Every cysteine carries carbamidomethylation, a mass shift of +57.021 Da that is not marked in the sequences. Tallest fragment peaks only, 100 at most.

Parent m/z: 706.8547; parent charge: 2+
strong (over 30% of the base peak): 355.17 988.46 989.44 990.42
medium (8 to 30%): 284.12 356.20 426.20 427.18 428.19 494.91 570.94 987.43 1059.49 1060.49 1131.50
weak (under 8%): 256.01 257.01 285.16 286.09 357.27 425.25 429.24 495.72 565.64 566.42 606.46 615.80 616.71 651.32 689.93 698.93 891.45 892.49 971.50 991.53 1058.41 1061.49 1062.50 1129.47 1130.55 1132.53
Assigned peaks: 987.43 is y9 | 1058.41 is y10 | 284.12 is b3 | 355.17 is b4 | 426.20 is b5 | 891.45 is b10-H2O | 256.01 is a3 | 892.49 is b10-H2O 13C
Peptide: [Acetyl]-AAVAAPPSSDTLDR
Reliability: uncertain

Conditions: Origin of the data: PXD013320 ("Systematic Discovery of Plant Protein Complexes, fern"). In terms of species, the sample is from Ceratopteris richardii. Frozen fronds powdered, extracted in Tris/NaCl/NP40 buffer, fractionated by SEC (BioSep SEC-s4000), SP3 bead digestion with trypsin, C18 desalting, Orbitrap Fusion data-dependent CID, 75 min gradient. The sample: run type: fraction series; material: frond extract; extract: native extract, size exclusion chromatography. Proteins were proteolysed with trypsin. The measurements were made on Orbitrap Fusion. Fragments were measured at unit resolution, so match them within 0.5 m/z.